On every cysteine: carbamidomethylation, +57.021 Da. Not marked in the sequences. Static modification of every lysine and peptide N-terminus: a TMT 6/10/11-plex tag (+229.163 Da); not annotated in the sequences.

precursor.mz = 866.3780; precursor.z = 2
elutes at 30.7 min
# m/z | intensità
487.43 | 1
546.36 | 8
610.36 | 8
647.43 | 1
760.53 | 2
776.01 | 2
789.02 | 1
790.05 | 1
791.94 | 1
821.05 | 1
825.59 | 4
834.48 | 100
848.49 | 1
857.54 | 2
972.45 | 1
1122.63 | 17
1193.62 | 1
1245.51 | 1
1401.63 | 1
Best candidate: TGVCISCDAGM[+15.9949]CR
Reliability: secure
Modified residues: oxidation on M11; Elemental formula: C63[13C]4H115N20[15N]O24S4; Theoretical neutral mass: 1730.7411 Da; Precursor error: +0.2 ppm; Explained intensity: 21%; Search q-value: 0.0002; From protein: PHD finger protein 14 (PHF14, O94880); Protein's organism: Homo sapiens; Measured neutral mass: 1730.741 Da; Order not shown by the fragments: T1-V3, S6-D8, G10-R13
Ions assigned:
b3+ 487.43
y5+ 610.36
b4+ 647.43
b5+ 760.53
parent-H2O++ 857.54
b8+ 1122.63
b9+ 1193.62

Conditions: The material is from Homo sapiens. The sample: run type: fraction series; strain: Jurkat; material: cells; health: T-cell acute lymphoblastic leukemia cell line; time: 4 hours; tmt channels: vehicle (DMSO) x3, ALV1 1 µM, ALV2 1 µM; fraction: 16. Digestion of the proteins employed trypsin. Instrument and fragmentation method: Orbitrap Fusion Lumos, CID. Fragment masses are of low resolution, good to about 0.5 m/z.